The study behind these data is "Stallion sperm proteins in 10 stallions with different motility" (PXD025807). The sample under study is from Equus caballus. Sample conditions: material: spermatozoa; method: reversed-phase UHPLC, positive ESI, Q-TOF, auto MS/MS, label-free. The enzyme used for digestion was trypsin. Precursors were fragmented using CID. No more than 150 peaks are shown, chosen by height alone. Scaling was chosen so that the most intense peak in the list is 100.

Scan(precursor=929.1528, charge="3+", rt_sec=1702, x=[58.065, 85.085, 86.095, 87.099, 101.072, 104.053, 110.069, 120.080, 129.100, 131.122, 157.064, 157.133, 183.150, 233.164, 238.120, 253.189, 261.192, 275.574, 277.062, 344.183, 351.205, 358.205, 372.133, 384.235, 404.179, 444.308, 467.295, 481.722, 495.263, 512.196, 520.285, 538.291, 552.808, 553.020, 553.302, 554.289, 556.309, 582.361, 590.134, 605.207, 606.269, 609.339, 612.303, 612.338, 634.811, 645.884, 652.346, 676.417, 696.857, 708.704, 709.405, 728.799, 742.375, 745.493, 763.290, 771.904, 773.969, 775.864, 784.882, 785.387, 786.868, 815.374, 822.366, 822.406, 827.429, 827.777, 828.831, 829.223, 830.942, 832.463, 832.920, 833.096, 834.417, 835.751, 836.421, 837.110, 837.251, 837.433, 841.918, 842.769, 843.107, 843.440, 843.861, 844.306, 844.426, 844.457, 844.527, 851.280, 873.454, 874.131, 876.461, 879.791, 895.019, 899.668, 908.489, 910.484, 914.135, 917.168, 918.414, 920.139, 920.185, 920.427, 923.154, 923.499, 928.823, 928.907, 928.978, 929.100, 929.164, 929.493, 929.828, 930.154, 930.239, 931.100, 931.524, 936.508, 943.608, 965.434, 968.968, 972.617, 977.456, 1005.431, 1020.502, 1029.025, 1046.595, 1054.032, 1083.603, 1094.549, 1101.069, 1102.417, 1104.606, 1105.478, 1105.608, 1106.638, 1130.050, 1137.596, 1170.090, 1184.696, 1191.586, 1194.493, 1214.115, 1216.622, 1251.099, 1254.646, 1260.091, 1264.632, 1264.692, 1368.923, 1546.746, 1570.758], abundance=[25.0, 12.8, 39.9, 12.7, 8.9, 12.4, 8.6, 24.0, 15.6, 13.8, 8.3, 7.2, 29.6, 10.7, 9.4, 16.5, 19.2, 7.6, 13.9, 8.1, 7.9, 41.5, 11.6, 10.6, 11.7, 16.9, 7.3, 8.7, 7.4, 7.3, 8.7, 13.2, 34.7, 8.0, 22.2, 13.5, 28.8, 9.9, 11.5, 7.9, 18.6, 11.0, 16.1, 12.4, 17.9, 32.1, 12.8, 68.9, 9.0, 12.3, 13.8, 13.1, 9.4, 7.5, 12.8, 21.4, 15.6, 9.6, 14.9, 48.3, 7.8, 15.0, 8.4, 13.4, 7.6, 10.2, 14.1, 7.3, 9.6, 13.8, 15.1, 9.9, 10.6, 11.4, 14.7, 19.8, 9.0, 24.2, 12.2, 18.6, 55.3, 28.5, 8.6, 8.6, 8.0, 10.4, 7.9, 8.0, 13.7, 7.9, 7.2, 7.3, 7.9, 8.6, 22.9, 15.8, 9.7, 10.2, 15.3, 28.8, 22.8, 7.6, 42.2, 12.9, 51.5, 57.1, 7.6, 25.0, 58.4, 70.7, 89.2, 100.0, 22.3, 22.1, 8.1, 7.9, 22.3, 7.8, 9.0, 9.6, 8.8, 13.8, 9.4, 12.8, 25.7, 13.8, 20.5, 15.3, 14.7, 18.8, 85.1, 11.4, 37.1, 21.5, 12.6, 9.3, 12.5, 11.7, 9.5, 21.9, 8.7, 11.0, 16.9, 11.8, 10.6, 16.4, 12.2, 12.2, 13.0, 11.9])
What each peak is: 936.51 y8 | 1104.61 y10 | 552.81 y10²⁺ | 609.34 y11²⁺ | 556.31 b6 | 832.46 b8 | 931.52 b9 | 538.29 b11²⁺ | 784.88 b16²⁺ | 968.97 y19-NH3²⁺ | 775.86 b16-H2O²⁺ | 832.92 b17-NH3²⁺ | 923.15 parent-H2O³⁺ | 86.10 imm L/I | 120.08 imm F | 1105.61 y10 isotope
Sequence: AAEKGVYIVGSSGFDSIPADLGVIYTR
Conf.: uncertain, 60%
Precursor neutral mass: 2784.437 Da